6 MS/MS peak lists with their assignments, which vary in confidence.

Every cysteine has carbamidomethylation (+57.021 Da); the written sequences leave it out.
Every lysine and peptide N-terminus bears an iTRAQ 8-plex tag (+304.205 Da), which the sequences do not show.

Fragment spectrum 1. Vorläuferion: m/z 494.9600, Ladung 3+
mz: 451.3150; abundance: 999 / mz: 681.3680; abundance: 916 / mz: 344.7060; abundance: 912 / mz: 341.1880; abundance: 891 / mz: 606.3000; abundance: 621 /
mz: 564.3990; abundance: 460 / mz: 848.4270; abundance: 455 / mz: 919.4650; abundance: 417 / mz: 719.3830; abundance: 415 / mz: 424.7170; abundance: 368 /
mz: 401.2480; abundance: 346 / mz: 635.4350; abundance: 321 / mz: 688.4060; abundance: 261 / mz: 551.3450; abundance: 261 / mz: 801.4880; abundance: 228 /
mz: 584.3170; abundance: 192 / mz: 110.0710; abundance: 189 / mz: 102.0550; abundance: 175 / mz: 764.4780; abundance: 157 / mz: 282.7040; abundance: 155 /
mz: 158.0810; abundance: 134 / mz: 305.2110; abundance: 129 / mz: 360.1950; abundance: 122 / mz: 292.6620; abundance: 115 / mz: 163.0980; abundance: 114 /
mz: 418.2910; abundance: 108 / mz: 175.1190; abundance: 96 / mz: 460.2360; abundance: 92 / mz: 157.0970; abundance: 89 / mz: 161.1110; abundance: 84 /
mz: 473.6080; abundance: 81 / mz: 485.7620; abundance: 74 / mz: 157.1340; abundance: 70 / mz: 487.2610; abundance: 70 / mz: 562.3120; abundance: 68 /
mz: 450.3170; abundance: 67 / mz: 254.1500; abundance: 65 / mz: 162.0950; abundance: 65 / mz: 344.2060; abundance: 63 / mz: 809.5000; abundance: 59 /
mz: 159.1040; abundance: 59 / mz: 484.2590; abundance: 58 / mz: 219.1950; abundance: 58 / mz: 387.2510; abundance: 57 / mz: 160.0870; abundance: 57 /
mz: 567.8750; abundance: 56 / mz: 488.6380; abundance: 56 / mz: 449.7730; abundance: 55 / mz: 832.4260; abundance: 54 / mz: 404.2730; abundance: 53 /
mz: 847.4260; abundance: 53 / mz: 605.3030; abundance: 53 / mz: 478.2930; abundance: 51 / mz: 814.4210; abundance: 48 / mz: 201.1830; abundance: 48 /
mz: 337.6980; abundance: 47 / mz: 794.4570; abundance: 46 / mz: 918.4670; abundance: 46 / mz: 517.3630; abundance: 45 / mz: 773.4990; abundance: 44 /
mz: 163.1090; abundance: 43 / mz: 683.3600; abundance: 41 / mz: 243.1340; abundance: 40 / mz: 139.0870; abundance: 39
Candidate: EREEALK
Probability: 40%
Peaks accounted for: 451.3150 y1 | 564.3990 y2 | 848.4270 b4 | 919.4650 b5 | 719.3830 b3 | 424.7170 b4++ | 635.4350 y3 | 102.0550 imm. E | 764.4780 y4 | 282.7040 y2++ | 305.2110 tag ion | 360.1950 b3++ | 460.2360 b5++

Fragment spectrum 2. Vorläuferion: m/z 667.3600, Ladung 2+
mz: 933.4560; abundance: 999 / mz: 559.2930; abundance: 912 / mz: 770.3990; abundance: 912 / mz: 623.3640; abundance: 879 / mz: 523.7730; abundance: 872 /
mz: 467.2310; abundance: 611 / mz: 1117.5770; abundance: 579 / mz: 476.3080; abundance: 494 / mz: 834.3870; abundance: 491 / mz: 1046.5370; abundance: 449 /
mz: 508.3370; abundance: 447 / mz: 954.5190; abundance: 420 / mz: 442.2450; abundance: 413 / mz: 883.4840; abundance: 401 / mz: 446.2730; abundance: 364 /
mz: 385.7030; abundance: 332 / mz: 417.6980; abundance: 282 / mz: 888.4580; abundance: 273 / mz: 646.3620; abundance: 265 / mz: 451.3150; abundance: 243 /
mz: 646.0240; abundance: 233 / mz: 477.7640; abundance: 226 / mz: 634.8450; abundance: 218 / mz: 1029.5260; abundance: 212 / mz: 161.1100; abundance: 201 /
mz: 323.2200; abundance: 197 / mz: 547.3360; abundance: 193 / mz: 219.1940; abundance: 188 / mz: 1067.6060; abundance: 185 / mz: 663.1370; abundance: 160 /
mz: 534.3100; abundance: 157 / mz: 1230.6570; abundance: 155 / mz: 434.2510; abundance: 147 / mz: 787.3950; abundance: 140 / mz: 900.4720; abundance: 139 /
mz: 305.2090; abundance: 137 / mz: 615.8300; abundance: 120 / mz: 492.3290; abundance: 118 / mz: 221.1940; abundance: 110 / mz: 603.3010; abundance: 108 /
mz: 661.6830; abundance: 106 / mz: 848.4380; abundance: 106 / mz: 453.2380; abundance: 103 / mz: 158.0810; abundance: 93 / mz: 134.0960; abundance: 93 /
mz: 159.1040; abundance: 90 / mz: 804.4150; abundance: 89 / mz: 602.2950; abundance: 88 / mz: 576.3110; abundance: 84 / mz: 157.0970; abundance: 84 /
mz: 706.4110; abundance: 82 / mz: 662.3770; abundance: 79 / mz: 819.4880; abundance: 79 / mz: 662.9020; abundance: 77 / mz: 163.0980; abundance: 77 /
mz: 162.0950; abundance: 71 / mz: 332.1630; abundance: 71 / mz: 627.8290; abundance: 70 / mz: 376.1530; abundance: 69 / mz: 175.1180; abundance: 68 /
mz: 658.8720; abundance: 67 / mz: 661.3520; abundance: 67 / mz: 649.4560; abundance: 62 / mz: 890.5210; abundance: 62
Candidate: ELPEDLGTR
Probability: 40%
Peaks accounted for: 446.2730 y4 | 888.4580 b5 | 547.3360 b2 | 434.2510 b1 | 787.3950 y7 | 900.4720 y8 | 305.2090 tag ion | 175.1180 y1

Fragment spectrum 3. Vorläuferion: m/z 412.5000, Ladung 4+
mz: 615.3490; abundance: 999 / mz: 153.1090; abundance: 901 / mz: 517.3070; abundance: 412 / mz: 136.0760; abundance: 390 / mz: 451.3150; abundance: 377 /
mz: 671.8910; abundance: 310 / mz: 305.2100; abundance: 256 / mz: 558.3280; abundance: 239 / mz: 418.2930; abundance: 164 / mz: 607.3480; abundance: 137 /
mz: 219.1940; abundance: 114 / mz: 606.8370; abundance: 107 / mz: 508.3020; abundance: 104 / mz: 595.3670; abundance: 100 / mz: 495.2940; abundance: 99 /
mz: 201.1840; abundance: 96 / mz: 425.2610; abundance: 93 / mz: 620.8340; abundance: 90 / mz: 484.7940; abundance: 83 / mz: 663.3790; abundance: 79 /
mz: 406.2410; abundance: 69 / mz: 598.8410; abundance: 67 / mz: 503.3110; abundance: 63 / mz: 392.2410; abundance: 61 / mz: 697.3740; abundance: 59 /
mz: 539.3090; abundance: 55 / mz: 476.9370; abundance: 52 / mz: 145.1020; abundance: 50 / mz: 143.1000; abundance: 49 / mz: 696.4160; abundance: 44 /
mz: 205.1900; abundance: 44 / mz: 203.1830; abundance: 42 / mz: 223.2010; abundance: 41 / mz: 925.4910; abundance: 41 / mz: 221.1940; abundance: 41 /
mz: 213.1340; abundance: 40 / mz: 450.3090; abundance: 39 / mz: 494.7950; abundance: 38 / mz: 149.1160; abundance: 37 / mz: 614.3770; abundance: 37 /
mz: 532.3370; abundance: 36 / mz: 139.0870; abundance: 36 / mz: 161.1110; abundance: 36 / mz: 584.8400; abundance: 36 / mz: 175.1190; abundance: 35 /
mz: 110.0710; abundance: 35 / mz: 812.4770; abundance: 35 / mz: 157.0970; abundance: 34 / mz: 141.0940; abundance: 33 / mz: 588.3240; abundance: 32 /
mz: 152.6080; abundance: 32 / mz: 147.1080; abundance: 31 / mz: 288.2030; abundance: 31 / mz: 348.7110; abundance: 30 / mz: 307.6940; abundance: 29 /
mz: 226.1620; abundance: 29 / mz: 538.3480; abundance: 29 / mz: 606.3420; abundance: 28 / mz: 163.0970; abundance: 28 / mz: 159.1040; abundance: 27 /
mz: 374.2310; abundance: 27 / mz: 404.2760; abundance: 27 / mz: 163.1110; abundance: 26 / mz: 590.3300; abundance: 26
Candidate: LNFRPTYK
Probability: 90%
Bonds covered: 6 of 7 | Species: Phaeodactylum tricornutum | Residues whose order the peaks leave open: P5-T6
Peaks accounted for: 615.3490 y7++ | 517.3070 b6++ | 136.0760 imm. Y | 451.3150 y1 | 305.2100 tag ion | 558.3280 y6++ | 418.2930 b1 | 606.8370 y7-NH3++ | 508.3020 b6-H2O++ | 484.7940 y5++ | 598.8410 b7++ | 614.3770 y2 | 532.3370 b2 | 812.4770 y4 | 307.6940 y2++ | 226.1620 y1++ | 606.3420 y7-H2O++ | 590.3300 b7-NH3++

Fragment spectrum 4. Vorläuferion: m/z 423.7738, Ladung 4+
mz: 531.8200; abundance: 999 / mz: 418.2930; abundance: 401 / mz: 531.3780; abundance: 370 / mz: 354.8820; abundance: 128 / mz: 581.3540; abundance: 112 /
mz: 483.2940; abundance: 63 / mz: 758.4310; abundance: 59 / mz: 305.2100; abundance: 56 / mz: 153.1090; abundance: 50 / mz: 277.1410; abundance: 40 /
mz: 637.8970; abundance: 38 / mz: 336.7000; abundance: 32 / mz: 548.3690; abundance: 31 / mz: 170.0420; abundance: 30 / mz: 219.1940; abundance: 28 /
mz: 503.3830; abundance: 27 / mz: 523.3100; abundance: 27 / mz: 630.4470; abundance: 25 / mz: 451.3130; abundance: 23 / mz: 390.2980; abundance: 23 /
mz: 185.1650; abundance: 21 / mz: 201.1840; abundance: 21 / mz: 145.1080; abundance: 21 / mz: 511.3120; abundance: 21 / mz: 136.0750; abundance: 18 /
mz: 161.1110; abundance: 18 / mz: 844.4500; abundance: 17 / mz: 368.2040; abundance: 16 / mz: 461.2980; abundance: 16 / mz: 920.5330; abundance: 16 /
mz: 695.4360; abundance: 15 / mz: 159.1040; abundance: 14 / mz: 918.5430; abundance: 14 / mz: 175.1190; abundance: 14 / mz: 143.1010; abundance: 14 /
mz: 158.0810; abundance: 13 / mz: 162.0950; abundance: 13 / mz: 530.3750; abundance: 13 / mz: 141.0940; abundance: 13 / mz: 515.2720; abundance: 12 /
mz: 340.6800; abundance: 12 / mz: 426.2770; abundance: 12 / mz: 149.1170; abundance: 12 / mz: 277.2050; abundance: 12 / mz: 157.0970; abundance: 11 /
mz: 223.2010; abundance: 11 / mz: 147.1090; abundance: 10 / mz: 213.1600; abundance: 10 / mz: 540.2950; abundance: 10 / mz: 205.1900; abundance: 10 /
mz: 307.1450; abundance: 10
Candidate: LIVPNRFPK
Probability: 98%
Bonds covered: 8 of 8 | Species: Phaeodactylum tricornutum | Residues whose order the peaks leave open: none
Peaks accounted for: 531.8200 y6++ | 418.2930 b1 | 531.3780 b2 | 354.8820 y6+++ | 581.3540 y7++ | 483.2940 y5++ | 305.2100 tag ion | 637.8970 y8++ | 548.3690 y2 | 503.3830 a2 | 523.3100 y6-NH3++ | 630.4470 b3 | 451.3130 y1 | 390.2980 a1 | 185.1650 int(IV-CO) | 368.2040 int(PNR) | 695.4360 y3 | 515.2720 int(PNRF) | 426.2770 y4++ | 213.1600 int(IV)

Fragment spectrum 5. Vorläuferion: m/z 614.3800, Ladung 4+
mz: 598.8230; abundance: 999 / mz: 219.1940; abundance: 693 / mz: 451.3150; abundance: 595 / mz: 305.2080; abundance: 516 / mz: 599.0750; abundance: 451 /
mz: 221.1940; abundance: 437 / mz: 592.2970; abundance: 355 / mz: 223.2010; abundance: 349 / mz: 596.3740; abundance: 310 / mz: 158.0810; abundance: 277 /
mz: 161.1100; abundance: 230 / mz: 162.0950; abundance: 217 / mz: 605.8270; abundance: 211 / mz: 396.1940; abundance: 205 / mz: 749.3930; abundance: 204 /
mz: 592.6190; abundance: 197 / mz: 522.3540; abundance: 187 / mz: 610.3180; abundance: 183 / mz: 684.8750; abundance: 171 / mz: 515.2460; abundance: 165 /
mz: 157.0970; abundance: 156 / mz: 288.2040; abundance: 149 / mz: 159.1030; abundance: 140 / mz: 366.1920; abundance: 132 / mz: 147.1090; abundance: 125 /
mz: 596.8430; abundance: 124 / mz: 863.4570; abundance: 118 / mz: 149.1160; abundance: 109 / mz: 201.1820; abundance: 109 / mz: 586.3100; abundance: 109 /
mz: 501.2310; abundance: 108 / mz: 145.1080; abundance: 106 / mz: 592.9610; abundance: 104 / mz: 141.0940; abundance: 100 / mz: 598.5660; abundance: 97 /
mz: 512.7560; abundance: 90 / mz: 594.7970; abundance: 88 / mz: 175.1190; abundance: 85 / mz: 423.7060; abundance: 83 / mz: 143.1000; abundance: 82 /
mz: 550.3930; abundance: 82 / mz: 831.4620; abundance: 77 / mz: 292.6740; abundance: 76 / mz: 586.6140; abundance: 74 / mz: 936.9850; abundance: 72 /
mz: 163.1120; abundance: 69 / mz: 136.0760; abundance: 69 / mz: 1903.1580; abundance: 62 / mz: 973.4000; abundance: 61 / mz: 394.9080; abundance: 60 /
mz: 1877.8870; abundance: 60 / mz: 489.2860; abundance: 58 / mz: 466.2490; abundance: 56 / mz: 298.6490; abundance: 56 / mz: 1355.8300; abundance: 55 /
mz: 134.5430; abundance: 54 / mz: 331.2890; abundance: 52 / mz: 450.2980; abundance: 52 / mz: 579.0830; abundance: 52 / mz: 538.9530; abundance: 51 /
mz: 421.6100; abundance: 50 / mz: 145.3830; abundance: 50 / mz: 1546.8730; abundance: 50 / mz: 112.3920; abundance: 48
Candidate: none found

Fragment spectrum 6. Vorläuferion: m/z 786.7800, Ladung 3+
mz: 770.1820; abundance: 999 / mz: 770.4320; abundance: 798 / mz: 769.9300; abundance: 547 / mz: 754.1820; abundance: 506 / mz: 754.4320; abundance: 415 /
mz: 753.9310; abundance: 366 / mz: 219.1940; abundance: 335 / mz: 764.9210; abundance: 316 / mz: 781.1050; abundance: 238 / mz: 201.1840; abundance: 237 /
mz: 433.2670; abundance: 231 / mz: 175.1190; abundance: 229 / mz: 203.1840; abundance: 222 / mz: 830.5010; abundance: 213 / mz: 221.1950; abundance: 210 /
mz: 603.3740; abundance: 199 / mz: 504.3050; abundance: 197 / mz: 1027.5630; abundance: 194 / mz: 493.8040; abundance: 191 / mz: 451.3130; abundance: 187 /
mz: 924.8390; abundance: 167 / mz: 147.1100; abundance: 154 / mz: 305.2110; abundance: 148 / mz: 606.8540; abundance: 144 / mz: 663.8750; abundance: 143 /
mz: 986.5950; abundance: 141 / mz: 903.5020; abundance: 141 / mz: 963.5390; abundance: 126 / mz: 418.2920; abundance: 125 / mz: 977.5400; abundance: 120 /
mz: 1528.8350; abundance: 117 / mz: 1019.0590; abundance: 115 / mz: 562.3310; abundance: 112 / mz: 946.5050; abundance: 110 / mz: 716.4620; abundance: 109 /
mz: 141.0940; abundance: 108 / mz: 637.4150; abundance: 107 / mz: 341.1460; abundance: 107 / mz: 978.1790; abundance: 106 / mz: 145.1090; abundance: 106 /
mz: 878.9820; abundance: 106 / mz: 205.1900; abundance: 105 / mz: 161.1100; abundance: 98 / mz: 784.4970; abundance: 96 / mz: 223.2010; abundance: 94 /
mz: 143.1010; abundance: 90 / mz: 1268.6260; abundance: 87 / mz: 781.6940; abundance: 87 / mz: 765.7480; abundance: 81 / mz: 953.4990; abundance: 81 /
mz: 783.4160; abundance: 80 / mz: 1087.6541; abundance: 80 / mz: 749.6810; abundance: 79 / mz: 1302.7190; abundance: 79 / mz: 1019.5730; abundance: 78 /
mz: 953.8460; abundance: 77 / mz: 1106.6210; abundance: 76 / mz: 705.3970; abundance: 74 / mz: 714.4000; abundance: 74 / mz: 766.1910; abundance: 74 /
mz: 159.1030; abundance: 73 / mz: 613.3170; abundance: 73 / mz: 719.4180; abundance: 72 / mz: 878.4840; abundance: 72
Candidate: QAVINPENTFFSVKR
Probability: 70%
Peaks accounted for: 764.9210 y10++ | 781.1050 prec-NH3+++ | 433.2670 b1 | 175.1190 y1 | 830.5010 b5 | 603.3740 b3 | 504.3050 b2 | 305.2110 tag ion | 963.5390 y14++ | 1528.8350 y10 | 716.4620 b4 | 878.9820 y12++ iso1 | 1087.6541 y6 | 878.4840 y12++

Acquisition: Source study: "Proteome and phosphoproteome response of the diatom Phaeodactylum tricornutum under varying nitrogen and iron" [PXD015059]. The sample under study is from Phaeodactylum tricornutum. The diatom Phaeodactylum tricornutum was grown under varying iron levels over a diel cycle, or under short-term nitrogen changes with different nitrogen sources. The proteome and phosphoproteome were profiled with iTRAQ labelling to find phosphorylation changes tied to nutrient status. The enzyme used for digestion was trypsin. The instrument used was LTQ Orbitrap Velos.